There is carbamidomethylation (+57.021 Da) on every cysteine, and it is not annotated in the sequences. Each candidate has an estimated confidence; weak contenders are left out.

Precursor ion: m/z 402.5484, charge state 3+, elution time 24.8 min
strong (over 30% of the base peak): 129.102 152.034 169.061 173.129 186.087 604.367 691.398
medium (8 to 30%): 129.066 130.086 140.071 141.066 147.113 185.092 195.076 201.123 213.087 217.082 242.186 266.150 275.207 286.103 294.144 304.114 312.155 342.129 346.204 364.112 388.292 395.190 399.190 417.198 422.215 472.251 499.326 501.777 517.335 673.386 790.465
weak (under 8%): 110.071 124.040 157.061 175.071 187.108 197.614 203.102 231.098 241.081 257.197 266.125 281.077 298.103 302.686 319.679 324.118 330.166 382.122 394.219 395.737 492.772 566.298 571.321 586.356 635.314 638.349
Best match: GQETVSSELKK, probability 0.90
Formula: C50H88N14O20
Cleavages seen: 8 of 10
From protein: Growth/differentiation factor 9 (GDF9, O60383)
Position in protein: 320-330
Organism: Homo sapiens
Neutral mass: 1204.623 Da
Residues the ladder does not order: G1-Q2, E3-T4
Labelled peaks: 147.113 is y_1, 275.207 is y_2, 388.292 is y_3, 517.335 is y_4, 604.367 is y_5, 302.686 is y_5 2+, 691.398 is y_6, 346.204 is y_6 2+, 790.465 is y_7, 395.737 is y_7 2+, 186.087 is b_2, 129.102 is y_1-H2O, 130.086 is y_1-NH3, 257.197 is y_2-H2O, 499.326 is y_4-H2O, 586.356 is y_5-H2O, 673.386 is y_6-H2O, 501.777 is y_9-H2O 2+, 566.298 is y_10-NH3 2+, 169.061 is b_2-NH3, 298.103 is b_3-NH3, 157.061 is SS-H2O internal, 173.129 is TV-CO internal, 175.071 is SS internal, 187.108 is VS internal, 201.123 is TV internal, 203.102 is ET-CO internal, 213.087 is ET-H2O internal, 217.082 is SE internal, 231.098 is ET internal, 242.186 is LK internal, 286.103 is SSE-H2O internal, 304.114 is SSE internal, 312.155 is ETV-H2O internal, 330.166 is ETV internal, 417.198 is ETVS internal

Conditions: The biological source of the sample is Homo sapiens. Digest: trypsin. For these spectra the fragmentation method was HCD.